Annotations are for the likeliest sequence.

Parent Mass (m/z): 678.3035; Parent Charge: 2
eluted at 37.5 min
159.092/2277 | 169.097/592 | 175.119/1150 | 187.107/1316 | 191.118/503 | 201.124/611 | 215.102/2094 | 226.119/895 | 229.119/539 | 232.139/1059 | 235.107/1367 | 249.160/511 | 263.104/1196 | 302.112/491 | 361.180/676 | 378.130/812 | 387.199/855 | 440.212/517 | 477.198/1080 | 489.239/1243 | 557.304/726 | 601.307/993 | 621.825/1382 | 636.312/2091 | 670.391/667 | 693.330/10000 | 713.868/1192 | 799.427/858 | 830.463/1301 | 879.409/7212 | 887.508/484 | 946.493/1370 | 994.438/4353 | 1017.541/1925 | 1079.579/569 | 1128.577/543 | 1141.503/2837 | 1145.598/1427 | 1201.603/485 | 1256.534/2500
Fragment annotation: W immonium (159.092), y1 (175.119), a2 (187.107), b2 (215.102), y2 (232.139), int(DF-CO) (235.107), int(DF) (263.104), int(DW) (302.112), y3 (361.180), int(DFD) (378.130), y7²⁺ (440.212), b4 (477.198), y4 (489.239), y5 (636.312), y6 (693.330), y7 (879.409), y8 (994.438), y9 (1141.503), y10 (1256.534)
Sequence: VDFDWGFQEGR
Assignment confidence: confident
Mods: none | Elemental formula: C62H82N16O19 | Calculated mass: 1354.5942 Da | Cleavages seen: 10 of 10 | Order taken from the database: none

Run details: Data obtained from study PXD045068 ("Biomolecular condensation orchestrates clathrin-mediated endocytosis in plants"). The sample was taken from Arabidopsis thaliana. Sample conditions: strain: PSB-D; material: cell suspension culture. The digestion used trypsin. Instrument of acquisition: Q Exactive.